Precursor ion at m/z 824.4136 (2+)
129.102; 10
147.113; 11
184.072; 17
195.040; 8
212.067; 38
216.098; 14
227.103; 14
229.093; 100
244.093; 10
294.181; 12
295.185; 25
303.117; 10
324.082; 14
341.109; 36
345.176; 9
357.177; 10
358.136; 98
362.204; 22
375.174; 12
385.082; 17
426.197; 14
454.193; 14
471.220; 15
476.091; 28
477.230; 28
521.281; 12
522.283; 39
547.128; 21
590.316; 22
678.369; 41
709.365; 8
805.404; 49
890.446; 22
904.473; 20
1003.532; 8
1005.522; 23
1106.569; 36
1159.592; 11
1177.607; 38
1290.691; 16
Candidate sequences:
- NNELATTVSQLDNTK	almost certain, 99%
Modifications: none
Error: +0.9 ppm
Share of listed intensity explained: 66%
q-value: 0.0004
Neutral mass: 1646.813 Da
Peaks accounted for:
147.11: y1
362.20: y3
477.23: y4
590.32: y5
805.40: y7
904.47: y8
1005.52: y9
1106.57: y10
1177.61: y11
1290.69: y12
229.09: b2
358.14: b3
471.22: b4
129.10: y1-H2O
345.18: y3-NH3
1159.59: y11-H2O
212.07: b2-NH3
341.11: b3-NH3
454.19: b4-NH3
216.10: internal-SQ
244.09: internal-NE
357.18: internal-NEL

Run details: Organisms in this study: Spodoptera frugiperda and Trichoplusia ni. Sample conditions: strain: Sf21; material: cells; extract: tryptic peptides, high pH reversed-phase prefractionated; method: MaxQuant Andromeda peak list, HCD FTMS. The peptides result from digestion with trypsin. Peaks come from MaxQuant's processed lists, in which most multiply charged fragments are given as 1+.